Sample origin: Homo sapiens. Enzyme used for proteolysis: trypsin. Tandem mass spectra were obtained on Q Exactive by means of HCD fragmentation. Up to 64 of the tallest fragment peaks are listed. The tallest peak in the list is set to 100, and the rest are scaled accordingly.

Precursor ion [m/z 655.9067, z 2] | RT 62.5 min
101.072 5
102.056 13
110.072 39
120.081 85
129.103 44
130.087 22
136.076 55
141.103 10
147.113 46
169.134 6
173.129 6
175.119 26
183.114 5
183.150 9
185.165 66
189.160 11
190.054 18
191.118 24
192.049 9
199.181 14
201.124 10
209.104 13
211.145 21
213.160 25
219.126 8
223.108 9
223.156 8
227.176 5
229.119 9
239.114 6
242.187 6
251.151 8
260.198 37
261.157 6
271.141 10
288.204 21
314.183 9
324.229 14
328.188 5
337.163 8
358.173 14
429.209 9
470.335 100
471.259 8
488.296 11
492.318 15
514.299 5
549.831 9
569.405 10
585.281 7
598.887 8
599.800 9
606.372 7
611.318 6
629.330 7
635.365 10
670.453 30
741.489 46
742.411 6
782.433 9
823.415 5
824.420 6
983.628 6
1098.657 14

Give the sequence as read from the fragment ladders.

The 2+ precursor ion, m/z 655.9067, has neutral mass 1309.799 Da.

Beginning at water plus a proton (19.018), read the y ions from the C-terminus:
y1 147.113: +128.095 = K
y2 260.198: +113.085 = L/I
y4 470.335: +210.137 = a gap (could be L/I + P, in either order)
y5 569.405: +99.070 = V
y6 670.453: +101.048 = T
y7 741.489: +71.036 = A
y 983.628: +242.139 = a gap (could be E + L/I, or K + N, in either order)
y 1098.657: +115.029 = D
Last y ion to whole peptide (MH+): 212.15 = a gap (could be L/I + V, in either order)

In the b series, reading runs from the N-terminus and begins at a proton (1.007):
b2 213.160: +212.153 = a gap (could be L/I + V, in either order)
b3 328.188: +115.028 = D
b 742.411: +414.223 = unidentified residues

Result: [212.153]D[242.139]ATV[210.137]LK, incomplete where a mass is shown. Mass does not tell L from I, so L stands for either.

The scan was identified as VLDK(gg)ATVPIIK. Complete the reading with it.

212.153 Da is VL, whose residues add up to 212.152.
242.139 Da is K(gg), whose residues add up to 242.138.
210.137 Da is PI, whose residues add up to 210.137.
Total: 1309.797 Da calculated, 1309.799 Da from the precursor.

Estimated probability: 99%
Annotation: y_1-H2O (129.103) | y_1-NH3 (130.087) | y_1 (147.113) | int. TV-CO (173.129) | int. TV-H2O (183.114) | int. PI-CO (183.150) | a_2 (185.165) | int. II-CO (199.181) | int. TV (201.124) | int. PI (211.145) | b_2 (213.160) | int. II (227.176) | int. LD (229.119) | y_2-H2O (242.187) | y_2 (260.198) | int. K(gg)A (314.183) | int. PII (324.229) | b_3 (328.188) | int. DK(gg) (358.173) | int. DK(gg)A (429.209) | y_4 (470.335) | int. LDK(gg) (471.259) | y_8++ (492.318) | int. K(gg)ATV (514.299) | y_9++ (549.831) | y_5 (569.405) | y_10++ (606.372) | y_6 (670.453) | y_7 (741.489) | b_6 (742.411) | y_8 (983.628) | y_9 (1098.657)